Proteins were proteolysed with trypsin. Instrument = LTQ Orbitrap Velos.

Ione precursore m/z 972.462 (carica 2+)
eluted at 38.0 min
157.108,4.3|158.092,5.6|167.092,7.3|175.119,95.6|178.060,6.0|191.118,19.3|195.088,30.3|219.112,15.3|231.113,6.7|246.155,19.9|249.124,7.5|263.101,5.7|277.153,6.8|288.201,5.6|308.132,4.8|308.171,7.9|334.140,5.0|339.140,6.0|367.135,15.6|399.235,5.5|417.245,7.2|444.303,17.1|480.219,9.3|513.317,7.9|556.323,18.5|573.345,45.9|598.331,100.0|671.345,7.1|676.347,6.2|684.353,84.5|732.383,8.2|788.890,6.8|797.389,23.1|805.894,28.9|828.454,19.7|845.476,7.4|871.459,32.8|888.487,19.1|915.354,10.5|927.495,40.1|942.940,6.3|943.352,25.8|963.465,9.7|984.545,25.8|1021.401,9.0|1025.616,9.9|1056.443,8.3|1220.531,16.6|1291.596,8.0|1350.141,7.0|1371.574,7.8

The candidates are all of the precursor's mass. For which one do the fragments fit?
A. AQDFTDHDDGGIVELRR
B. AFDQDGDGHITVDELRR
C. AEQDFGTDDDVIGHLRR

The answer is AFDQDGDGHITVDELRR, option B.

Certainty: 0.99
Marked peaks:
  175.119 y1+
  444.303 y3+
  573.345 y4+
  888.487 y7+
  598.331 y10++
  684.353 y12++
  805.894 y14++
  219.112 b2+
  334.140 b3+
  943.352 b9+
  1056.443 b10+
  1371.574 b13+
  157.108 y1-H2O+
  158.092 y1-NH3+
  556.323 y4-NH3+
  671.345 y5-NH3+
  871.459 y7-NH3+
  984.545 y8-NH3+
  797.389 y14-NH3++
  191.118 a2+
  915.354 a9+
  963.465 parent-H2O++
  167.092 internal GH-CO
  195.088 internal GH
  263.101 internal FD
  308.171 internal GHI
  367.135 internal GDGH
  399.235 internal ELR